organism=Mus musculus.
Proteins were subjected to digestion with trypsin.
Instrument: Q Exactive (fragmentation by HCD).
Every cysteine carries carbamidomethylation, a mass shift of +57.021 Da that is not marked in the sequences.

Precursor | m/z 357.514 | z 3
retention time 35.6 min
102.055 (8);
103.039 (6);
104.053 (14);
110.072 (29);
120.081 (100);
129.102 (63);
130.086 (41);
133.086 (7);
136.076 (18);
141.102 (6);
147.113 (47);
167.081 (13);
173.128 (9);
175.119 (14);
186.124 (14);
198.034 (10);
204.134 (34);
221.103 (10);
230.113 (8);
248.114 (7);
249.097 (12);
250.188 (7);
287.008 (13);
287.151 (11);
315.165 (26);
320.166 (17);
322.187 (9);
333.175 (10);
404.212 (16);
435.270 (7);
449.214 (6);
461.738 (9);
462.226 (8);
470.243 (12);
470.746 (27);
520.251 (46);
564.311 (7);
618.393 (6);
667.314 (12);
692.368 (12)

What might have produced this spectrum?
1) FRTDFAEGK | 0.99

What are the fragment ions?
  102.055 E immonium
  120.081 F immonium
  129.102 y1-H2O
  130.086 y1-NH3
  147.113 y1
  186.124 y2-H2O
  204.134 y2
  287.151 b2-NH3
  315.165 y3-H2O
  333.175 y3
  404.212 y4
  462.226 y8++
  520.251 b4
  667.314 b5

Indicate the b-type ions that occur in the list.
b4 and b5.